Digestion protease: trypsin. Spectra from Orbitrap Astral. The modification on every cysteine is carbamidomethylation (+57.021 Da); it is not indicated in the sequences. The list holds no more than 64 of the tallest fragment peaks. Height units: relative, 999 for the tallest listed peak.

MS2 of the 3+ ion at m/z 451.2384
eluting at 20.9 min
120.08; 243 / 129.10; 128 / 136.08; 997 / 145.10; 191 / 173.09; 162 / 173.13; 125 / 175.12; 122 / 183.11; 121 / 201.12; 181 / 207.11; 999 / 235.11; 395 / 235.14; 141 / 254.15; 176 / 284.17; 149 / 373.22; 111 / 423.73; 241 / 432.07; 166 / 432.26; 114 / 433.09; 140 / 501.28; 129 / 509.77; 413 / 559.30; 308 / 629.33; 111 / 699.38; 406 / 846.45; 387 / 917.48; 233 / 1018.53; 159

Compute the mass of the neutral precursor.
1350.693 Da, which is the difference m/z − 1.00728 multiplied by 3.

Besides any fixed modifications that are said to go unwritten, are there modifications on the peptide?
No modification to report.

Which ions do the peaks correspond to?
284.17 [y(2) +HK], 699.38 [y(6)], 846.45 [y(7) +F], 423.73 [y(7)++], 917.48 [y(8) +A], 1018.53 [y(9) +T], 509.77 [y(9)++], 559.30 [y(10)++ +V], 235.11 [b(2) +AY], 129.10 [y(1)-H2O], 207.11 [a(2)], 145.10 [internal-TA-CO], 173.09 [internal-TA], 173.13 [internal-VT-CO], 183.11 [internal-VT-H2O], 201.12 [internal-VT], 120.08 [imm F], 136.08 [imm Y]

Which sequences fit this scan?
1) AYVTAFSQSLHK, 99%

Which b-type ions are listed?
b2.